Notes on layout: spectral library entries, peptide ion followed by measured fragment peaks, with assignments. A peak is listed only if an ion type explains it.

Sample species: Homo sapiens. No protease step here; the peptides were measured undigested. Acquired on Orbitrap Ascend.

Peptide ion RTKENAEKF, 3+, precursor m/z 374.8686
BEGIN PEAKS
120.081|100 [immonium F]
166.086|24 [y1]
249.146|12 [b4-18^2+]
258.155|14 [b2]
294.182|10 [y2]
368.863|11 [p-18^3+]
386.252|12 [b3]
479.260|9 [b8^2+]
515.293|13 [b4]
801.421|9 [a7]
829.416|26 [b7]
1122.590|38 [p]
END PEAKS
Estimated probability: 0.99